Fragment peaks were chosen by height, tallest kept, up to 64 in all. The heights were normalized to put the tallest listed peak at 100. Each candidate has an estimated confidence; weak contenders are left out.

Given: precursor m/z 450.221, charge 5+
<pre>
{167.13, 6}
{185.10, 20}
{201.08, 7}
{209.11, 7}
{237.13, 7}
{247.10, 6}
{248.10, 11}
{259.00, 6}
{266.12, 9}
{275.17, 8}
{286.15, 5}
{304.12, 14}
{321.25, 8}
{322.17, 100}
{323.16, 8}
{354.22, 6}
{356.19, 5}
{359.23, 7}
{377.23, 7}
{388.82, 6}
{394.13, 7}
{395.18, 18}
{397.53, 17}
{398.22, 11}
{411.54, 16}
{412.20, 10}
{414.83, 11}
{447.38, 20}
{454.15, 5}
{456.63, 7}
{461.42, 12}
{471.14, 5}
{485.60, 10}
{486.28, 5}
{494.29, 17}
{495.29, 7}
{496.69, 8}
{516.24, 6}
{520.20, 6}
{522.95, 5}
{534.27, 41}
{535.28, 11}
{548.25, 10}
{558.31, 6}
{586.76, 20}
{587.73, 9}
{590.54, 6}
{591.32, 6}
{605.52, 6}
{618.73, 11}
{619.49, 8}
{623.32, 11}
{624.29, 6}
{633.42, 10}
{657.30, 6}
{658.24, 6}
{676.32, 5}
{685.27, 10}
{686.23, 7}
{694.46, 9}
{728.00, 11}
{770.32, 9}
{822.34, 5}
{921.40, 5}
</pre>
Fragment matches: y1 = 185.10, y2 = 322.17, y4 = 534.27, y5 = 633.42, y6 = 770.32, y9²⁺ = 591.32, y12²⁺ = 728.00, y12³⁺ = 485.60, b2 = 266.12, b3 = 395.18, b4 = 494.29, b5 = 623.32, b6 = 694.46, b7²⁺ = 397.53, y1-H2O = 167.13, y4-H2O = 516.24, b3-H2O = 377.23, b6-H2O = 676.32, b2-H2O or b4²⁺ = 248.10, b4 13C = 495.29, y4 13C = 535.28
Hits:
* K[+8.0142]EEVEAVSGEHHHHVPDHR[+10.0083] [99%]
Mods: a heavy SILAC label on K1 and a heavy SILAC label on R19; Monoisotopic mass: 2246.0696 Da; Protein: Sarcoplasmic reticulum histidine-rich calcium-binding protein (HRC, P23327); Neutral mass: 2246.069 Da; Residues whose order the peaks leave open: K1-E2, S8-E10, P16-D17

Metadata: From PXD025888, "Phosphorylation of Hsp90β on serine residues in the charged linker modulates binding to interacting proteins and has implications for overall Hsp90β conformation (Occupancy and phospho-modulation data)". Source organism: Homo sapiens. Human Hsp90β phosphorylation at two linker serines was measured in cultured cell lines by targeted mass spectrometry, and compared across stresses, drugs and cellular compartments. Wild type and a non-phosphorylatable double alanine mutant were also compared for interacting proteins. MS used: Orbitrap Fusion. Fragment tolerance: 0.5 m/z.